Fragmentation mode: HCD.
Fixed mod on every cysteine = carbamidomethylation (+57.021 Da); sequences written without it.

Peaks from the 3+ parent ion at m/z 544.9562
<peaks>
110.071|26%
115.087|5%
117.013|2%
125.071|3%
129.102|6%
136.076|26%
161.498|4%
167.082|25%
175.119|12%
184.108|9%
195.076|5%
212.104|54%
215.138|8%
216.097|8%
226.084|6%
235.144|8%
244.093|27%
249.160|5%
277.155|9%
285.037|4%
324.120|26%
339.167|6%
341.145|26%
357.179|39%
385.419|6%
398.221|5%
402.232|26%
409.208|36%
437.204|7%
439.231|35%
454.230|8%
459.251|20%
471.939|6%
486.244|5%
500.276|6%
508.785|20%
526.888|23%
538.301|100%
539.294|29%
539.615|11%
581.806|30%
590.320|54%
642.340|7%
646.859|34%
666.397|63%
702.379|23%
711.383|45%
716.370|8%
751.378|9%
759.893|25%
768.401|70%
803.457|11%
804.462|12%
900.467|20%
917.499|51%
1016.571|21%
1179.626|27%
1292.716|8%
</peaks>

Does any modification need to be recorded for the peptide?
No, none.

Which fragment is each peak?
110.071 (H immonium); 136.076 (Y immonium); 175.119 (y1); 184.108 (a2); 195.076 (b2-17); 212.104 (b2); 216.097 (int. NE-28); 226.084 (int. NE-18); 244.093 (int. NE); 249.160 (int. LY-28); 277.155 (int. LY); 324.120 (b3-17); 339.167 (int. NEL-18); 341.145 (b3); 357.179 (int. NEL); 402.232 (y6^2); 437.204 (b4-17); 439.231 (y3); 454.230 (b4); 459.251 (y7^2); 500.276 (y8-17^2); 508.785 (y8^2); 538.301 (y4); 581.806 (y9-17^2); 590.320 (y9^2); 646.859 (y10^2); 666.397 (y5); 702.379 (y11-18^2); 711.383 (y11^2); 716.370 (b6); 759.893 (y12-17^2); 768.401 (y12^2); 803.457 (y6); 804.462 (y6 13C); 900.467 (y7-17); 917.499 (y7); 1016.571 (y8); 1179.626 (y9); 1292.716 (y10)

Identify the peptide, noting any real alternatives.
  PNELYVNHKVYTR: almost certain, 99%

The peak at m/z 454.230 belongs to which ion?
The peak at m/z 454.230 comes from b4, that is, the first 4 residues (PNEL), charge 1+.

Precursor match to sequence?
The error is +2.9 ppm relative to the theoretical m/z of 544.9546.